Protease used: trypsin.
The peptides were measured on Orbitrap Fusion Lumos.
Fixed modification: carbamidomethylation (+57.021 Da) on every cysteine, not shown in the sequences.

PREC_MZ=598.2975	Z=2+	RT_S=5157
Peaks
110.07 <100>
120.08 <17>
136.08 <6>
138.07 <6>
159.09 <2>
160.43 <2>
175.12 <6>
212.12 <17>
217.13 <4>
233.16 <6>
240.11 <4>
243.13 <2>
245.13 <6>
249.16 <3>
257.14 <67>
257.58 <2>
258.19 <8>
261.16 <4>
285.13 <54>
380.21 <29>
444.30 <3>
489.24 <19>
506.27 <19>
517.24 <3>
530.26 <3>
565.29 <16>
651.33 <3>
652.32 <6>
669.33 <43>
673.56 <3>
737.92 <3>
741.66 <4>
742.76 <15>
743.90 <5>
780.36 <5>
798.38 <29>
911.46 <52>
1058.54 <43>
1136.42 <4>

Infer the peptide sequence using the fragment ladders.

Neutral mass 1194.580 Da (precursor m/z 598.2975, 2+).

Start at 19.018 (water plus a proton) and follow the y series from the C-terminus:
y1 175.12: +156.10 = R
y? 506.27: +331.15 = residues not identified by this step
y? 669.33: +163.06 = Y
y? 798.38: +129.05 = E
y? 911.46: +113.08 = L/I
y? 1058.54: +147.08 = F
Intact peptide (MH+) less the final y ion: 137.05 = H

Combined: HFLEY[331.15]R. These steps give only the mass of each gap. Each L may be isoleucine.

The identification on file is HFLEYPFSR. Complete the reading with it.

The gap of 331.15 is PFS, calculated 331.153.
Total: 1194.582 Da calculated, 1194.580 Da from the precursor.

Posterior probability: 0.99
Peak assignments: 175.12 y1, 506.27 y4, 669.33 y5, 798.38 y6, 911.46 y7, 1058.54 y8, 285.13 b2, 245.13 y2-NH3, 489.24 y4-NH3, 651.33 y5-H2O, 380.21 b3-H2O, 257.14 a2, 233.16 int. FL-CO, 243.13 int. LE, 261.16 int. FL, 110.07 H immonium, 120.08 F immonium, 136.08 Y immonium